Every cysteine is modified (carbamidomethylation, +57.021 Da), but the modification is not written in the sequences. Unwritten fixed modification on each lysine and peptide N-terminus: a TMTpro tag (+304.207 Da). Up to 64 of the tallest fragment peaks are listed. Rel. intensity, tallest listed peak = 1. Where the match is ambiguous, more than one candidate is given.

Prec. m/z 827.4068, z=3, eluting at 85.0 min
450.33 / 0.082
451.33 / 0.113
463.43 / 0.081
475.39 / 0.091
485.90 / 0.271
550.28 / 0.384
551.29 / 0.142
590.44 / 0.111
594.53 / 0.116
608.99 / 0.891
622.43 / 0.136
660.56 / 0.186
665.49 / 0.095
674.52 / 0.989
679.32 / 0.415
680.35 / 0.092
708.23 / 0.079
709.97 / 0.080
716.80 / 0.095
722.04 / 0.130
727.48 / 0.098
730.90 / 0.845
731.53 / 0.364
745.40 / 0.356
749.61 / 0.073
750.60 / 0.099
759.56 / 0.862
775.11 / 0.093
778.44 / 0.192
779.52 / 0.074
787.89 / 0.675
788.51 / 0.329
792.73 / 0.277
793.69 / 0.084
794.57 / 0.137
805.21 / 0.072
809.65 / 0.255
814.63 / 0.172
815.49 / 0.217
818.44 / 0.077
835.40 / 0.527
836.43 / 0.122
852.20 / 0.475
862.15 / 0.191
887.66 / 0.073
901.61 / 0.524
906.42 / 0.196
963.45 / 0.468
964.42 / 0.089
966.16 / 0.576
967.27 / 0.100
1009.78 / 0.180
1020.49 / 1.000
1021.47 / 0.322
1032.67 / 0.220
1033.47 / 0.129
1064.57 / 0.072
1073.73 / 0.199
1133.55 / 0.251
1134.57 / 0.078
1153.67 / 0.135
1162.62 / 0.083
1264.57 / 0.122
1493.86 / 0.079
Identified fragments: y4+ 550.28; y5+ +E 679.32; y6+ +V 778.44; y7+ +G 835.40; y8+ +A 906.42; y9+ +G 963.45; y10+ +G 1020.49; y11+ +L 1133.55; y12+ +M 1264.57; b3+ +TAI 590.44; b4+ +H 727.48; b6++ +TA 450.33; b7++ +A 485.90; b9++ +MD 608.99; b10++ +M 674.52; b11++ +L 730.90; b12++ +G 759.56; b13++ +G 787.89; b15++ +AG 852.20; b16++ +V 901.61; b17++ +E 966.16; b18++ +S 1009.78; b19++ +Q 1073.73; b20++ +C 1153.67; b10-H2O++ 665.49; b11-H2O++ 722.04; b12-H2O++ 750.60; b14-H2O++ 814.63; b19-H2O++ 1064.57; y5+ 13C 680.35; y6+ 13C 779.52; y7+ 13C 836.43; y9+ 13C 964.42; y10+ 13C 1021.47; y11+ 13C 1134.57
Suggested sequence: TAIHTAAMDMLGGAGVESQCR, very strong
PTMs: only the fixed ones; Precursor mass error: +1.7 ppm; Bond coverage: 16 of 20; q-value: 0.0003

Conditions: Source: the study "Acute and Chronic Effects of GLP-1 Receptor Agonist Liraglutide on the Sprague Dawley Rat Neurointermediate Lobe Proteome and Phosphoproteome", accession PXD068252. Sample: Rattus norvegicus. Proteolytic enzyme: trypsin. Spectra from Orbitrap Fusion Lumos, fragmentation method CID. Fragment tolerance: 0.5 m/z.